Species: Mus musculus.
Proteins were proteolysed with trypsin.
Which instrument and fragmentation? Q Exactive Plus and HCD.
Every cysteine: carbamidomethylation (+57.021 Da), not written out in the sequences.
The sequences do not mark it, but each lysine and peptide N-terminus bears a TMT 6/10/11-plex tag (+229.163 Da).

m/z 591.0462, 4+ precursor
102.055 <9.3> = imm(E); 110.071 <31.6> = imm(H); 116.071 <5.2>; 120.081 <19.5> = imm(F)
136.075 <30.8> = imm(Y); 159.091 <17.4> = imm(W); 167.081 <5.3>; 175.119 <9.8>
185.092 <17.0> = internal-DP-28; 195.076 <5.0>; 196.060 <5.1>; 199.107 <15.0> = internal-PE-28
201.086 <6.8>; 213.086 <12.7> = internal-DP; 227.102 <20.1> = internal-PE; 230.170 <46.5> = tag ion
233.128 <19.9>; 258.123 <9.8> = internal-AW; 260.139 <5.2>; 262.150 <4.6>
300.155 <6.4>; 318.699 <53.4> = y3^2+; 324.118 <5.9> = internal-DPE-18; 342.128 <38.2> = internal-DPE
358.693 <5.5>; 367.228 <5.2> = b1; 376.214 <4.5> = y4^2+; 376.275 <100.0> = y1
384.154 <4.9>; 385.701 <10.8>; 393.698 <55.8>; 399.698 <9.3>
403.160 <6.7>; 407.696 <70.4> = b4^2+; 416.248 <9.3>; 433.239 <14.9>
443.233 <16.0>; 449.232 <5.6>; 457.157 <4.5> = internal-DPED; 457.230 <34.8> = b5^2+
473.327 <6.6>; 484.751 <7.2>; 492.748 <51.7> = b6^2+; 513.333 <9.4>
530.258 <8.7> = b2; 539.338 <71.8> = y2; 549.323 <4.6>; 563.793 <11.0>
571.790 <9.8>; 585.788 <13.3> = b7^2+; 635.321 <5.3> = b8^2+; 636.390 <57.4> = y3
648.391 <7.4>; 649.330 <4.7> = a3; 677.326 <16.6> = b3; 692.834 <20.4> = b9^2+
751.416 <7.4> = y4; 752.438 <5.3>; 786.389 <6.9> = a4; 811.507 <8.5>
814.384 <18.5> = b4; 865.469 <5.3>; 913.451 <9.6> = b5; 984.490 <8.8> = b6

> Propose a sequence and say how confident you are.
#1 HM[Dioxidation]FHVAWVDPEDPYK (confidence 90%)